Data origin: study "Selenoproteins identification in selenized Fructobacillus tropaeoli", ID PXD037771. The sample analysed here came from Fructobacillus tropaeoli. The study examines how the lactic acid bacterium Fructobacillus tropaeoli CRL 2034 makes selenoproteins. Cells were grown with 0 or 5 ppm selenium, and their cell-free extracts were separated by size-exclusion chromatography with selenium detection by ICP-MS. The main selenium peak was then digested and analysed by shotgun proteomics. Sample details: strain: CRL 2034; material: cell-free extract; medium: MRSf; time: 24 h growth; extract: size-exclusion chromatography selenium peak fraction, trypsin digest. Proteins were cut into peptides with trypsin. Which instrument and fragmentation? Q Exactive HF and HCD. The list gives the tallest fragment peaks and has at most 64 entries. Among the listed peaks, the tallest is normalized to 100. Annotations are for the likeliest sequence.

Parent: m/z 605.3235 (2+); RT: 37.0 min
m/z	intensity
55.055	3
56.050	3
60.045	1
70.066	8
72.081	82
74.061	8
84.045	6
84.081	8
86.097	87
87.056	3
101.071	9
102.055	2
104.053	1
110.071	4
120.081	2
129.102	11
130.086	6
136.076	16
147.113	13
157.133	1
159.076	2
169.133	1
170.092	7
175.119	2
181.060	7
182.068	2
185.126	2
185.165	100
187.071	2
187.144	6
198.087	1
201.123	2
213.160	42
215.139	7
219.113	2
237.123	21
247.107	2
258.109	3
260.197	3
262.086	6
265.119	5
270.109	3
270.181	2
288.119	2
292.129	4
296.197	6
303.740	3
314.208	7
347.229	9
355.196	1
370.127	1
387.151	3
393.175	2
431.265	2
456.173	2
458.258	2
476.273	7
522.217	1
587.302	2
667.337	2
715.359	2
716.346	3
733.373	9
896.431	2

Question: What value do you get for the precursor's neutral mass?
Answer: 1208.632 Da, i.e. (m/z − 1.00728) × 2.

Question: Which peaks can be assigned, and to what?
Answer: 147.11 is y1+ | 260.20 is y2+ | 347.23 is y3+ | 476.27 is y4+ | 733.37 is y6+ | 896.43 is y7+ | 213.16 is b2+ | 314.21 is b3+ | 129.10 is y1-H2O+ | 130.09 is y1-NH3+ | 458.26 is y4-H2O+ | 587.30 is y5-H2O+ | 715.36 is y6-H2O+ | 716.35 is y6-NH3+ | 296.20 is b3-H2O+ | 185.17 is a2+ | 187.14 is internal-LT-CO | 201.12 is internal-SL | 215.14 is internal-LT | 237.12 is internal-TY-CO | 247.11 is internal-TY-H2O | 258.11 is internal-QE | 265.12 is internal-TY | 292.13 is internal-YQ | 387.15 is internal-QEE | 393.18 is internal-TYQ | 522.22 is internal-TYQE | 60.05 is Imm-S | 72.08 is Imm-V | 74.06 is Imm-T | 84.05 is Imm-E-H2O | 84.08 is Imm-K-NH3 | 86.10 is Imm-L/I | 101.07 is Imm-Q | 102.06 is Imm-E | 136.08 is Imm-Y

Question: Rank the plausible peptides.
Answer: VLTYQEESLK
Estimated confidence: near certain
Competing matches: none

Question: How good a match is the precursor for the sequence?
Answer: Against the calculated m/z of 605.3217, the error is +3.0 ppm.